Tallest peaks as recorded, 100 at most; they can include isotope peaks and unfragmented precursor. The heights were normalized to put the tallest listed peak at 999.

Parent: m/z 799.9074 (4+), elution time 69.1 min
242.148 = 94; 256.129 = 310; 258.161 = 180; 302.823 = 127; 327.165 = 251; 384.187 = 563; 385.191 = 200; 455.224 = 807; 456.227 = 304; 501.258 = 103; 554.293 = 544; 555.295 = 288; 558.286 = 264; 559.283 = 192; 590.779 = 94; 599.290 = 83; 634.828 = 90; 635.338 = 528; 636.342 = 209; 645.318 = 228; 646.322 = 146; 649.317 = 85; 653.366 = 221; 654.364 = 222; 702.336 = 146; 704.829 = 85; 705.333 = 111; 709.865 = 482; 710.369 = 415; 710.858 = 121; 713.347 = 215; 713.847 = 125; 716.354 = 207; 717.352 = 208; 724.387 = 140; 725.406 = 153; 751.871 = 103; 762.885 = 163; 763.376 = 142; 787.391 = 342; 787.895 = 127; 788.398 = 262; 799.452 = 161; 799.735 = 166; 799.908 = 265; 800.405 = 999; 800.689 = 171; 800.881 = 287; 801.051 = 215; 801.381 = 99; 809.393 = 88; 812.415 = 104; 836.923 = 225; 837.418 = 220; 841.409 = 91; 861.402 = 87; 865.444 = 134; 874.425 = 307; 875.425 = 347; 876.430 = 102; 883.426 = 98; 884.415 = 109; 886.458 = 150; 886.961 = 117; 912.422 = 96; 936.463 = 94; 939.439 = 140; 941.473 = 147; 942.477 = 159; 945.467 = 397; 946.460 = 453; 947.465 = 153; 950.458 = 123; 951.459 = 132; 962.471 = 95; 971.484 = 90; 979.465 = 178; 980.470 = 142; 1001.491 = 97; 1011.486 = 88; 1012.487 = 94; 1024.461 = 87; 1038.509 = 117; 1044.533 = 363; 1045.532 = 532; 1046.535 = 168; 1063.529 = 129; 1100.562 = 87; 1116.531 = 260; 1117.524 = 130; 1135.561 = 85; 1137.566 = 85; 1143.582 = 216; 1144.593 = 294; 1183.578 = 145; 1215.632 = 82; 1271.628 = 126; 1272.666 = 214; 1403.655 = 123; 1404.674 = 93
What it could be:
- WVDNHKGVFNVEVVAVSSIHTQDPYLDK	99%
Modified residues: none; Molecular formula: C145H218N38O44; Precursor error: +0.5 ppm; Backbone bonds with an ion: 11 of 27; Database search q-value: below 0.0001; From protein: Dedicator of cytokinesis protein 7 (Dock7, Q8R1A4); Precursor neutral mass: 3195.600 Da; Order not shown by the fragments: W1-V8, F9-N10, V11-E12, S17-I19, T21-D23, P24-Y25, L26-K28
Labelled peaks:
258.161 a2
558.286 y15³⁺
590.779 b10-NH3²⁺
599.290 b10²⁺
635.338 y5
636.342 y5 M+1
702.336 y12²⁺
704.829 b12-NH3²⁺
705.333 b12-NH3²⁺ M+1
713.347 b12²⁺
713.847 b12²⁺ M+1
751.871 y13²⁺
762.885 b13²⁺
787.391 y14²⁺
787.895 y14²⁺ M+1
799.908 precursor⁴⁺
812.415 b14²⁺
836.923 y15²⁺
837.418 y15²⁺ M+1
861.402 y7-NH3
886.458 y16²⁺
886.961 y16²⁺ M+1
936.463 b8
941.473 b25³⁺
942.477 y17-NH3²⁺
979.465 y8
980.470 y8 M+1
1100.562 b20-H2O²⁺
1116.531 y9
1215.632 b22-NH3²⁺
1403.655 y12

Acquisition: This one is from Mus musculus. Digestion protease: trypsin. Which instrument and fragmentation? Q Exactive HF-X and HCD.